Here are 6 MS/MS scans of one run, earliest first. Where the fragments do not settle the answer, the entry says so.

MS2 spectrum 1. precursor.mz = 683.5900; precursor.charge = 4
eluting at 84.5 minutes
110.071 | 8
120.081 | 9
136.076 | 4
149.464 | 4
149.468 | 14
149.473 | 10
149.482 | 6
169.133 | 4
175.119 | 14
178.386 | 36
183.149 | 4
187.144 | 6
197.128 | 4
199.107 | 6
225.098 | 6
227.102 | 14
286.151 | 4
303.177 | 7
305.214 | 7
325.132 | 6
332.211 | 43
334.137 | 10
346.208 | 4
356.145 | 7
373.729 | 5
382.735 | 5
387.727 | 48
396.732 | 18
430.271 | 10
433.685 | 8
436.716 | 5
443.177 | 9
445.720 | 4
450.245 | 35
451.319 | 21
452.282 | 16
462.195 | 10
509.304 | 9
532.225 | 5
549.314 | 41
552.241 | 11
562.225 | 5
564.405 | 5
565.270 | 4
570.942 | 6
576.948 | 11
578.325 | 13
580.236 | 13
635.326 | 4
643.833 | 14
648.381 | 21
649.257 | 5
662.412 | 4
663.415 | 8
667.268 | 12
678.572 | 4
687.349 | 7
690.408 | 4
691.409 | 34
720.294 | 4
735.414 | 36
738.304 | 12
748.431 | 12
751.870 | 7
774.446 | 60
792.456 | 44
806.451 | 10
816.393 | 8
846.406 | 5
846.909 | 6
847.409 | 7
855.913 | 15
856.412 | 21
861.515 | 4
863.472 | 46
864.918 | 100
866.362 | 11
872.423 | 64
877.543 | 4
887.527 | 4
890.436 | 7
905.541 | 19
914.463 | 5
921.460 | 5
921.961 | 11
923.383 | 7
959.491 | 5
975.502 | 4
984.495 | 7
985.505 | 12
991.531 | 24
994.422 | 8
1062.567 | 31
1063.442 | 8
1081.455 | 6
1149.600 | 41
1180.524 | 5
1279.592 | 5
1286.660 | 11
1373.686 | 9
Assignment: (+304.21)-FGS(+79.97)LTLPEESHSAQGASVVFQR
Certainty: almost certain
Alternatives: none
Formula: C111[13C]7H185N30[15N]2O40P | Monoisotopic mass: 2730.3339 Da | Precursor mass error: -1.1 ppm
Fragment assignments:
110.071 → H immonium
120.081 → F immonium
175.119 → y1
199.107 → int(PE-CO)
225.098 → int(SH)
227.102 → int(PE)
286.151 → y2-NH3
303.177 → y2
305.214 → tag ion
346.208 → int(VVF)
356.145 → int(PEE)
443.177 → int(PEES)
450.245 → y3
452.282 → b1
509.304 → b2
549.314 → y4
576.948 → y16+++
578.325 → b3-H3PO4
580.236 → int(PEESH)
635.326 → y12-NH3++
643.833 → y12++
648.381 → y5
667.268 → int(PEESHS)
687.349 → y13++
691.409 → b4-H3PO4
735.414 → y6
751.870 → y14++
792.456 → b5-H3PO4
806.451 → y7
816.393 → y15++
855.913 → y16-H2O++
856.412 → y16-NH3++
863.472 → y8
864.918 → y16++
872.423 → b5-H2O
890.436 → b5
905.541 → b6-H3PO4
914.463 → b15-H3PO4++
921.460 → y17++
985.505 → b6-H2O
991.531 → y9
1062.567 → y10
1149.600 → y11
1286.660 → y12
1373.686 → y13

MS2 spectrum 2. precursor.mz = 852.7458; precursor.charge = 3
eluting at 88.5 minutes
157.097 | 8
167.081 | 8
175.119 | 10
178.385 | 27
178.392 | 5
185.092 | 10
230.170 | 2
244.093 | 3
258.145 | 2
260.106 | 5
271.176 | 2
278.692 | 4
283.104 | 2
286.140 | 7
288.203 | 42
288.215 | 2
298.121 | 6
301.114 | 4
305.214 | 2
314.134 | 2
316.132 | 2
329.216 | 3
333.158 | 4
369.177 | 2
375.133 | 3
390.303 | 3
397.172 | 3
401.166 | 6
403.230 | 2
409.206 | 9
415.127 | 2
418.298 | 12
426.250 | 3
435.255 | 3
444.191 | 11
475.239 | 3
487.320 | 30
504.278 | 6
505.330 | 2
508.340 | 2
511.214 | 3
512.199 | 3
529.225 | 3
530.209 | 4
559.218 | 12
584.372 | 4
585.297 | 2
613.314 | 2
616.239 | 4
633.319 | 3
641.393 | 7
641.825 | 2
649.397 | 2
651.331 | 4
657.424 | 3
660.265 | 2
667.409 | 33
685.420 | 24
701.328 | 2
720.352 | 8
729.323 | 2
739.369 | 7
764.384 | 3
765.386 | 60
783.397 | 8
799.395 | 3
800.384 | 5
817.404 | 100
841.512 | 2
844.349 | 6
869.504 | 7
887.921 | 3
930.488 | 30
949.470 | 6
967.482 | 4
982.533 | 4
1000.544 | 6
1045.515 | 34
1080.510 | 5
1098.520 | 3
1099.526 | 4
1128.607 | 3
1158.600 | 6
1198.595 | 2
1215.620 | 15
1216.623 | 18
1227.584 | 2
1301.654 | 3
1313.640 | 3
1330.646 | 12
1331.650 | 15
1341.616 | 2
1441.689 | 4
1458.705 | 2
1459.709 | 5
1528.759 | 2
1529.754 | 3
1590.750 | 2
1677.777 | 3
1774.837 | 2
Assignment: (+304.21)-LS(+79.97)PTPSMQDGLDLPSETDLR
Certainty: highly likely
Alternatives: none
Formula: C99[13C]7H176N25[15N]2O41PS | Monoisotopic mass: 2555.2151 Da | Precursor mass error: +0.2 ppm
Fragment assignments:
157.097 → int(PS-CO)
167.081 → int(PS-H2O)
175.119 → y1
185.092 → int(PS)
244.093 → int(QD)
260.106 → int(MQ)
271.176 → y2-NH3
286.140 → int(TPS)
288.203 → y2
298.121 → int(PSM-H2O)
301.114 → int(QDG)
305.214 → tag ion
314.134 → int(PSE)
316.132 → int(PSM)
375.133 → int(MQD)
390.303 → a1
401.166 → int(DGLD)
403.230 → y3
409.206 → y7++
418.298 → b1
444.191 → int(PSMQ)
487.320 → b2-H3PO4
504.278 → y4
530.209 → int(PSETD)
559.218 → int(PSMQD)
584.372 → b3-H3PO4
585.297 → b2
616.239 → int(PSMQDG)
633.319 → y5
685.420 → b4-H3PO4
720.352 → y6
765.386 → b4-H2O
783.397 → b4
799.395 → y7-H2O
800.384 → y7-NH3
817.404 → y7
869.504 → b6-H3PO4
930.488 → y8
949.470 → b6-H2O
967.482 → b6
1000.544 → b7-H3PO4
1045.515 → y9
1080.510 → b7-H2O
1098.520 → b7
1099.526 → b7 isotope
1128.607 → b8-H3PO4
1158.600 → y10
1198.595 → y11-NH3
1215.620 → y11
1216.623 → y11 isotope
1330.646 → y12
1331.650 → y12 isotope
1341.616 → b9
1441.689 → y13-NH3
1458.705 → y13
1528.759 → b12-H3PO4
1529.754 → b12-H3PO4 isotope

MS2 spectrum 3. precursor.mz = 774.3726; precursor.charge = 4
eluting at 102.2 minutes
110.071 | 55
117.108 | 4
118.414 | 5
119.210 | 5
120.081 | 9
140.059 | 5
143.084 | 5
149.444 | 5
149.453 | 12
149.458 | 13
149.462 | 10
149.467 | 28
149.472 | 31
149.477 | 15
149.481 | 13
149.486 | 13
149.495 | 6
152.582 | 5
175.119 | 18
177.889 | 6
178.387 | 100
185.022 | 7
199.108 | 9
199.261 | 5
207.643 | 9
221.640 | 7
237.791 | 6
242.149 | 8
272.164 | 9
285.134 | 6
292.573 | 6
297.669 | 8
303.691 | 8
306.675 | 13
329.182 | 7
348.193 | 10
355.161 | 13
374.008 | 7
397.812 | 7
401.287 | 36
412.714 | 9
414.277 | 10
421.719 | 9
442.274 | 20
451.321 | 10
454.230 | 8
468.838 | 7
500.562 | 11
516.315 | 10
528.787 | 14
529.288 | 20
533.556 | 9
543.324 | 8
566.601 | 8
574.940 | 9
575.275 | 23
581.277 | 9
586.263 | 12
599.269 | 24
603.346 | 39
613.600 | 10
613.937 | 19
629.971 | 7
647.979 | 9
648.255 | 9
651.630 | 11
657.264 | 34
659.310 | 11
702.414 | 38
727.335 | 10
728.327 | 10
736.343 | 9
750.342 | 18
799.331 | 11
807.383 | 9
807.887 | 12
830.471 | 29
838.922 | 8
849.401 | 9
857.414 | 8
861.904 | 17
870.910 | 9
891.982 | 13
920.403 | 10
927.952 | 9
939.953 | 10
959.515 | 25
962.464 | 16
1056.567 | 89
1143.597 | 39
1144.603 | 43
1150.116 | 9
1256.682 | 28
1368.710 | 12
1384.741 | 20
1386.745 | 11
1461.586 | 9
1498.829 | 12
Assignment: (+304.21)-HTS(+79.97)TEEEDFHLQLSPEQVSDLLR
Certainty: highly likely
Alternatives: none
Formula: C124[13C]7H206N33[15N]2O49P | Monoisotopic mass: 3093.4617 Da | Precursor mass error: -0.1 ppm
Fragment assignments:
110.071 → H immonium
120.081 → F immonium
175.119 → y1
221.640 → b1++
242.149 → int(LQ)
272.164 → b2++
285.134 → int(FH)
306.675 → b3-H3PO4++
329.182 → int(QLS)
355.161 → int(PEQ)
401.287 → y3
414.277 → a1
421.719 → b5-H3PO4++
442.274 → b1
454.230 → int(PEQV)
516.315 → y4
528.787 → y9++
543.324 → b2
603.346 → y5
613.600 → b12+++
613.937 → b12+++ isotope
648.255 → b8-H2O++
657.264 → b8++
702.414 → y6
750.342 → b10-H3PO4++
799.331 → b10++
830.471 → y7
870.910 → b12-H3PO4++
959.515 → y8
1056.567 → y9
1143.597 → y10
1144.603 → y10 isotope
1256.682 → y11
1384.741 → y12

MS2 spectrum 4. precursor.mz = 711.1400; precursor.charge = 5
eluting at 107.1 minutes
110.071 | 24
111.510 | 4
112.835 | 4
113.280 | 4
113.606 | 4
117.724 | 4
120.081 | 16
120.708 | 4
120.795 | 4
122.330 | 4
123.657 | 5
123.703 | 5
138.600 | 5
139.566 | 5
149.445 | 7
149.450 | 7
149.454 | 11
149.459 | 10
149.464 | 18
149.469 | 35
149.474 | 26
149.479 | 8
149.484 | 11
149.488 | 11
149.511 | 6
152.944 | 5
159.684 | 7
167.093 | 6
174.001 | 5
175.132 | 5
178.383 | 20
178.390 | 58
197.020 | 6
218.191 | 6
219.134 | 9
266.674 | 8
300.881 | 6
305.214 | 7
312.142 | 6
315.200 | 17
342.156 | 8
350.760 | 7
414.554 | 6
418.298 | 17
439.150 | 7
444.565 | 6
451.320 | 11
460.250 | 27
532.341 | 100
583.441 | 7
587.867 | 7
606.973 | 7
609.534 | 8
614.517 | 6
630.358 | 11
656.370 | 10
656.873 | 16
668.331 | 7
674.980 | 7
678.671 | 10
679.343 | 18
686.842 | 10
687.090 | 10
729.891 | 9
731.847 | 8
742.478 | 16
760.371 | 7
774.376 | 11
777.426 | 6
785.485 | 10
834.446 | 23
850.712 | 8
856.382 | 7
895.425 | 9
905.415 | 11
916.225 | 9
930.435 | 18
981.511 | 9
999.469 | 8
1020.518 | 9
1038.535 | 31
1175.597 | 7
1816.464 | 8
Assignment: (+304.21)-INPLFGHLDM(+15.99)HS(+79.97)GGQSGPMHGFGFGLPTSR
Certainty: more likely than not
Alternatives: none
Fragment assignments:
110.071 → H immonium
120.081 → F immonium
305.214 → tag ion
342.156 → int(FGH)
418.298 → b1
460.250 → y4
532.341 → b2
630.358 → y6
656.370 → b9++
729.891 → b10++
742.478 → b4
774.376 → y15++
777.426 → y7
834.446 → y8
895.425 → y18++
930.435 → b14-NH3++
981.511 → y9
1020.518 → y10-H2O
1038.535 → y10
1175.597 → y11

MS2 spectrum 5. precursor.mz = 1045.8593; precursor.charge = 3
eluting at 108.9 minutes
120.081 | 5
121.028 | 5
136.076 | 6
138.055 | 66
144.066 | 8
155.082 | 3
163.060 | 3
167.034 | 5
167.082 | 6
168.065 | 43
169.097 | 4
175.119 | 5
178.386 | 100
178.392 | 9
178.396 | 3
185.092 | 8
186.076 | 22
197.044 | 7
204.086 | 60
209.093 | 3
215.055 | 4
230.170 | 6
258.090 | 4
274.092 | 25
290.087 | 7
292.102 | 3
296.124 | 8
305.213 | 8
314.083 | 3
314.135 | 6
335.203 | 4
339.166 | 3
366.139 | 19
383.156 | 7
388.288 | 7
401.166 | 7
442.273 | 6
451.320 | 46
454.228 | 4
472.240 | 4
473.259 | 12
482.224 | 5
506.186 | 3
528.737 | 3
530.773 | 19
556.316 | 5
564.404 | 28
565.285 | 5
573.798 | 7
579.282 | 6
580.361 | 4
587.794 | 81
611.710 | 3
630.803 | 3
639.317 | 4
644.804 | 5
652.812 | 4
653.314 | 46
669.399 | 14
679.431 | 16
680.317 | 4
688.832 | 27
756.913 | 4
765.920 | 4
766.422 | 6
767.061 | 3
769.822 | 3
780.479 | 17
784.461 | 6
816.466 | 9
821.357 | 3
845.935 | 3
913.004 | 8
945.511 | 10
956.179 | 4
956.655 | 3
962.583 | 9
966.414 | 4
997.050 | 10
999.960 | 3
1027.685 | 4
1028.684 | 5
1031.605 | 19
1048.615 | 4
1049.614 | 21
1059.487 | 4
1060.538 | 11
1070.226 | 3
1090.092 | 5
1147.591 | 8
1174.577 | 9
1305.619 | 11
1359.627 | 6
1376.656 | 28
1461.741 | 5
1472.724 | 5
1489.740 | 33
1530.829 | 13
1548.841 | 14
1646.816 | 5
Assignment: (+304.21)-HNLFEDNMALPSESVS(+79.97)SLTDLK(+304.21)
Certainty: highly likely
Alternatives: none
Formula: C121[13C]14H218N29[15N]4O47PS | Monoisotopic mass: 3134.5492 Da | Precursor mass error: +2.2 ppm
Fragment assignments:
120.081 → F immonium
167.082 → int(PS-H2O)
185.092 → int(PS)
296.124 → int(PSE-H2O)
305.213 → tag ion
314.135 → int(PSE)
335.203 → b3++
401.166 → int(PSES)
442.273 → b1
451.320 → y1
473.259 → b5++
506.186 → int(FEDN)
530.773 → b6++
556.316 → b2
564.404 → y2
579.282 → b7-NH3++
587.794 → b7++
644.804 → b8-NH3++
653.314 → b8++
669.399 → b3
679.431 → y3
680.317 → b9-NH3++
688.832 → b9++
780.479 → y4
816.466 → b4
945.511 → b5
962.583 → y6-H2O
1049.614 → y7-H3PO4
1060.538 → b6
1147.591 → y7
1174.577 → b7
1305.619 → b8
1359.627 → b9-NH3
1376.656 → b9
1461.741 → a10
1472.724 → b10-NH3
1489.740 → b10
1548.841 → y12-H3PO4
1646.816 → y12

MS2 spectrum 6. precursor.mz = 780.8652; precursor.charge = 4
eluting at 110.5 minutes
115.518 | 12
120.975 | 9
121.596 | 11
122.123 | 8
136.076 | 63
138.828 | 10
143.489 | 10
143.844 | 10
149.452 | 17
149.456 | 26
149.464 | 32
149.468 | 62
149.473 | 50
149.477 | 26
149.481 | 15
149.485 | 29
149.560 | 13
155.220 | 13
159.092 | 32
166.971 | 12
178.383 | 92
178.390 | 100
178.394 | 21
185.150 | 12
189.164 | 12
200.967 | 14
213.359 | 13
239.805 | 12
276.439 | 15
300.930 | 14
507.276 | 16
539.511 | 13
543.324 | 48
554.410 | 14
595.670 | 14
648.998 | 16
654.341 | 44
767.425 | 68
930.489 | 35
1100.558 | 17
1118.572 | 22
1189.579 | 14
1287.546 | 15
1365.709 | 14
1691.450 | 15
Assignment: (+304.21)-DSFLYSTWLDDSVSTTSGGSS(+79.97)PGLTR
Certainty: about even
Alternatives: (+304.21)-DSFLYSTWLDDSVSTTS(+79.97)GGSSPGLTR [less likely]; (+304.21)-DSFLYSTWLDDSVSTTSGGS(+79.97)SPGLTR [less likely]; (+304.21)-DSFLYSTWLDDSVS(+79.97)TTSGGSSPGLTR [less likely]
Fragment assignments (first sequence):
136.076 → Y immonium
159.092 → W immonium
507.276 → b2
543.324 → y5
654.341 → b3
767.425 → b4
930.489 → b5
1100.558 → b7-H2O
1118.572 → b7
1189.579 → y13-H3PO4
1287.546 → y13

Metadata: Species: Mus musculus. The sample: strain: Collaborative Cross strains (mixed in multiplex); material: kidney; treatment: fasted 6 hours; extract: Fe-NTA phosphopeptide enrichment; multiplexed samples: male and female mice of 58 Collaborative Cross strains plus pooled reference. For digestion, trypsin was used. Method used for fragmentation: HCD.